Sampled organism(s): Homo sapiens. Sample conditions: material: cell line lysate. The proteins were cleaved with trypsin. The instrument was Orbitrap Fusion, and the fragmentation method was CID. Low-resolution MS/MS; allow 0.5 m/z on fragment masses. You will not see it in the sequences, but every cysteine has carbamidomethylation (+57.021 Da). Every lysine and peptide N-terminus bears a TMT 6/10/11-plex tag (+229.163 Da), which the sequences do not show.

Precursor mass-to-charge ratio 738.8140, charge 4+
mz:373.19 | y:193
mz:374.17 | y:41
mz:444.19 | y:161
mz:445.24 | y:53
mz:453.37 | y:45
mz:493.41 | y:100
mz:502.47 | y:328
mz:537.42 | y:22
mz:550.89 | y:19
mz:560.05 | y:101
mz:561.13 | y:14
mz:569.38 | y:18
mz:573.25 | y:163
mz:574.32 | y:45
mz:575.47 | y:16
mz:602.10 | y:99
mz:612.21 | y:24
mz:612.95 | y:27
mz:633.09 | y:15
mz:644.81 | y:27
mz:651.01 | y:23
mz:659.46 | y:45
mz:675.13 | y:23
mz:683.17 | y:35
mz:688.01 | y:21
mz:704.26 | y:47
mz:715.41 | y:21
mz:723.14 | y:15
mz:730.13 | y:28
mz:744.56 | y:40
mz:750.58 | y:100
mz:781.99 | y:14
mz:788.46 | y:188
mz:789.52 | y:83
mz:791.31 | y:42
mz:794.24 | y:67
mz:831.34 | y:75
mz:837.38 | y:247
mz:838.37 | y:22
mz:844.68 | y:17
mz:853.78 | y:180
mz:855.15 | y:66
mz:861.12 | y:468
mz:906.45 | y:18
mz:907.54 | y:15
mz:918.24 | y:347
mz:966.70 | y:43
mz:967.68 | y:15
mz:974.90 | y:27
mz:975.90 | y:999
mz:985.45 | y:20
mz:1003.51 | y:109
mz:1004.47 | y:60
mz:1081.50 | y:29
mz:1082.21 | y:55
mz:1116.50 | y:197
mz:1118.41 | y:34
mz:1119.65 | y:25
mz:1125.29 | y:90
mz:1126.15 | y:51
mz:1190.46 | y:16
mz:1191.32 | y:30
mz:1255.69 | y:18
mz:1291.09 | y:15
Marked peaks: y3 +PTR (373.19), y4 +A (444.19), y5 +E (573.25), y6 +M (704.26), y7 +S (791.31), y9 +PD (1003.51), y9 2+ (502.47), y10 +D (1118.41), y10 2+ (560.05), b5 2+ (453.37), b7 2+ +PA (537.42), b9 2+ +ED (659.46), b10 2+ +G (688.01), b13 2+ +SDE (853.78), b14 2+ +E (918.24), b17 2+ +DPD (1081.50), b18 2+ +S (1125.29), b8 2+ or b3-H2O (602.10), y3 isotope (374.17), y4 isotope (445.24), y5 isotope (574.32), y9 isotope (1004.47)
Match: TCEERPAEDGSDEEDPDSMEAPTR (99%)
Modifications: only the fixed ones
Molecular formula: C113[13C]4H183N32[15N]O52S2
Calculated monoisotopic mass: 2951.2236 Da
Error: +1.1 ppm
Intensity explained: 40%
Bond coverage: 12 of 23
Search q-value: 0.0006
Protein match: WD repeat-containing protein 55 (WDR55, Q9H6Y2)
Position in protein: 4-27
Organism: Homo sapiens